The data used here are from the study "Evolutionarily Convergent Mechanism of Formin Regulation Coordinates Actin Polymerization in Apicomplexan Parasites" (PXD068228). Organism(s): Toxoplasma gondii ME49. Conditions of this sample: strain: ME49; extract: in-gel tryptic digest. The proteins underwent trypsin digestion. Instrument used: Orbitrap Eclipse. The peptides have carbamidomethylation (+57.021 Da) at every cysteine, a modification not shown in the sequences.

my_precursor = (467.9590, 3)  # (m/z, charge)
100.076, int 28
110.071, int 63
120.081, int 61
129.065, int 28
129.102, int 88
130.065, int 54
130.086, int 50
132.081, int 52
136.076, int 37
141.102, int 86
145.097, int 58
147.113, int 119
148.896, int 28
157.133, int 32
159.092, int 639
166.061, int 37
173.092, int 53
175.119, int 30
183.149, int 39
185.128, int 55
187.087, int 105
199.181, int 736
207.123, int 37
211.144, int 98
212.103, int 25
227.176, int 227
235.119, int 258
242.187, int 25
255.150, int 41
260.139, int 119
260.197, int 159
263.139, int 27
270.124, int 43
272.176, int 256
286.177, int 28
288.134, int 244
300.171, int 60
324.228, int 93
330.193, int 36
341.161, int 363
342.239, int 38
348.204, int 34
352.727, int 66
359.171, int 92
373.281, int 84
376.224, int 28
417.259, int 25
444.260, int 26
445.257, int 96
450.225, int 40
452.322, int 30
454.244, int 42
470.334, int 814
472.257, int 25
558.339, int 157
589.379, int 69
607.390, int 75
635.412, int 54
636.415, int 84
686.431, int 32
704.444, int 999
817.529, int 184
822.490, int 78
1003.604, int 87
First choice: LLATWIPHPLLK
Certainty: confident, 99%
Chemical formula: C70H112N16O14 | Calculated monoisotopic mass: 1400.8544 Da | Precursor error: +0.6 ppm | Matched intensity: 85% | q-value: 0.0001 | Source protein: Flavodoxin domain-containing protein (TGME49_249320, A0A125YFL0) | Protein positions: 568-579 | Protein's organism: Toxoplasma gondii | Neutral mass: 1400.855 Da | Residues the ladder does not order: A3-T4
Ions assigned: 110.071: H immonium | 129.102: y1-H2O | 130.086: y1-NH3 | 145.097: internal AT-CO | 147.113: y1 | 157.133: internal LA-CO | 159.092: W immonium | 173.092: internal AT | 183.149: internal IP-CO | 185.128: internal LA | 199.181: a2 | 207.123: internal PH-CO | 211.144: internal IP | 227.176: b2 | 235.119: internal PH | 242.187: y2-H2O | 260.139: internal TW-CO | 260.197: y2 | 270.124: internal TW-H2O | 272.176: internal WI-CO | 286.177: internal LAT | 288.134: internal TW | 300.171: internal WI | 324.228: internal PLL | 341.161: internal ATW-H2O | 348.204: internal IPH | 352.727: y6++ | 359.171: internal ATW | 373.281: y3 | 445.257: internal IPHP | 452.322: y4-H2O | 470.334: y4 | 472.257: internal LATW | 558.339: internal PHPLL | 607.390: y5 | 704.444: y6 | 817.529: y7 | 1003.604: y8